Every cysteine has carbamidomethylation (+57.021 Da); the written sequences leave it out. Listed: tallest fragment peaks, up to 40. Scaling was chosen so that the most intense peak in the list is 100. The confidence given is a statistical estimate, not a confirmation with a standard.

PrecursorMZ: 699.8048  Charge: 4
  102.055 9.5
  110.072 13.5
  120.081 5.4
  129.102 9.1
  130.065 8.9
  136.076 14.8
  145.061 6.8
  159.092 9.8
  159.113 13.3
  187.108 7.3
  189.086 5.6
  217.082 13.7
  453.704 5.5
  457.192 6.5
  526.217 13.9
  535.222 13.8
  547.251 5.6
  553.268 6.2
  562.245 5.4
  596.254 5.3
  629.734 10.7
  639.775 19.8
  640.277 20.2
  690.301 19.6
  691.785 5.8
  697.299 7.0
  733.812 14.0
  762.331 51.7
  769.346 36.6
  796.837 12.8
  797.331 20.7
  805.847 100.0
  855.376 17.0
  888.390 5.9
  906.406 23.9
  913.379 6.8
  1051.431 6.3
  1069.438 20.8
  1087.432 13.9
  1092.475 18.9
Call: GSAGHWTSESSVSGSTGQ(+0.98)WHSESGSFR - 99%
PTMs: deamidation on Q18
Precursor mass error: +3.3 ppm
From protein: Fibrinogen alpha chain (FGA, P02671)
Order not shown by the fragments: G1-S2, A3-W6, S8-E9, G17-Q18, S21-E22, S23-R27
Ions assigned:
ion	m/z
y15++	805.85
y14++	762.33
y7	769.35
y8	906.41
b11-H2O	1069.44
y15-NH3++	797.33
y11++ M+1	640.28
y11++	639.78
y12++	690.30
y9	1092.48
y16++	855.38
y13++	733.81
b11	1087.43
b11-H2O++	535.22
internal-SE	217.08
Imm-H	110.07
internal-SV-CO	159.11
y15-H2O++	796.84
Imm-W	159.09
Imm-E	102.06
internal-SV	187.11
b7	697.30
b9	913.38
b2	145.06
b9++	457.19
y5	553.27
y8-H2O	888.39
internal-TS	189.09
y8++	453.70
Imm-F	120.08
b6	596.25

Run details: Taxonomy: Homo sapiens. Sample conditions: material: formalin-fixed paraffin-embedded tumor tissue; clinical group: diffuse large B-cell lymphoma; mixed: patient tumor and super-SILAC cell line standard; extract: tryptic peptides, strong anion exchange fractionation. The protease here was trypsin. Which fragmentation method? HCD.